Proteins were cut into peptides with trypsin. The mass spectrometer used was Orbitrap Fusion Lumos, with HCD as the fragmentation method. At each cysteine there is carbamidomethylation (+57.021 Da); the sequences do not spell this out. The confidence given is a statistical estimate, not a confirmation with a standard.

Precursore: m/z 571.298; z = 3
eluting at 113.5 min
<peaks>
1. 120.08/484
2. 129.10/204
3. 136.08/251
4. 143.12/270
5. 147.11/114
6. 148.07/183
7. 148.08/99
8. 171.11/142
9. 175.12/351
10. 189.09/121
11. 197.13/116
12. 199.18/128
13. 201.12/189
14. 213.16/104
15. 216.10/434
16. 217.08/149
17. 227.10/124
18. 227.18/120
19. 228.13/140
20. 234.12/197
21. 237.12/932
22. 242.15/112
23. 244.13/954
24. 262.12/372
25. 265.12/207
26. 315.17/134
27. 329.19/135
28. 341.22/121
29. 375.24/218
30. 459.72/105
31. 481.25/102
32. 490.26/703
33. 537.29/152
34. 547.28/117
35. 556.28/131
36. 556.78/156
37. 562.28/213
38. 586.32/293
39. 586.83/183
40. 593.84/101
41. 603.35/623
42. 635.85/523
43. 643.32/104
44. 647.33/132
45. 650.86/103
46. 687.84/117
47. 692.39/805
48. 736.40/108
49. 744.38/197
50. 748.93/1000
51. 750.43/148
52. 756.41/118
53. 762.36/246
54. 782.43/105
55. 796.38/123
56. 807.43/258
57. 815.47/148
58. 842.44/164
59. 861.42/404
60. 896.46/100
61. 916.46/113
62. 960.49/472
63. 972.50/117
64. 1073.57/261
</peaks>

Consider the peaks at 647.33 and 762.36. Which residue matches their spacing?
That is a gap of 115.03, so it matches aspartate (D) (residue mass 115.03).

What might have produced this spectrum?
TYFNIIVVDSCKPR (99%)

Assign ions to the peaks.
237.12 a2 | 120.08 F immonium | 960.49 y8 | 861.42 y7 | 175.12 y1 | 1073.57 y9 | 136.08 Y immonium | 762.36 y6 | 265.12 b2 | 537.29 y9++ | 315.17 y5-H2O++ | 647.33 y5 | 341.22 internal NII | 650.86 y11++ | 593.84 y10++

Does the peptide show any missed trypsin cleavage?
None present.

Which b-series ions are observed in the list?
b2.

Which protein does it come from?
Cytosolic purine 5'-nucleotidase (ntfc-1, Q95X21), residues 253 to 266.